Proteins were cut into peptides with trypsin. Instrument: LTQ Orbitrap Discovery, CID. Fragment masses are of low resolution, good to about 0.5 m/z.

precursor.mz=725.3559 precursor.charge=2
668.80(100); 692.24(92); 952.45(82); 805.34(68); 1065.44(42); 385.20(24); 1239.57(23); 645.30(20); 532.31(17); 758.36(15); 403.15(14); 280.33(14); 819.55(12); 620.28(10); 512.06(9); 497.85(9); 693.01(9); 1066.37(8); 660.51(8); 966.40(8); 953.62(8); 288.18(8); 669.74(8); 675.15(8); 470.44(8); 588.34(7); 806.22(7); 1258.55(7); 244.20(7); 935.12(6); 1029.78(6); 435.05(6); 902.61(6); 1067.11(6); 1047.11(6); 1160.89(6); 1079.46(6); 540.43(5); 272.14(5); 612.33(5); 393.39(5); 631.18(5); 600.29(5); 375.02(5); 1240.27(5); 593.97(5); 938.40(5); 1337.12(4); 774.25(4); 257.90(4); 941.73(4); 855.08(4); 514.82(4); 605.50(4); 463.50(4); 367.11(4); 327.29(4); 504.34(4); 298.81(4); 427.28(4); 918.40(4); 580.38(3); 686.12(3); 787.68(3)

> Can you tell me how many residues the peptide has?
Residues: 11.

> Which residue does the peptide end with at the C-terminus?
Arginine, written R.

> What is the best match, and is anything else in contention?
{"LPC(pam)IFIC(cam)ENNR": 0.90}

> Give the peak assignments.
272.14 y2-17 | 367.11 b3-18 | 385.20 b3 | 403.15 y3 | 532.31 y4 | 620.28 y9^2 | 645.30 b5 | 668.80 y10^2 | 675.15 y5-17 | 692.24 y5 | 758.36 b6 | 805.34 y6 | 806.22 y6+i | 918.40 b7 | 952.45 y7 | 953.62 y7+i | 1065.44 y8 | 1066.37 y8+i | 1239.57 y9 | 1258.55 b10-17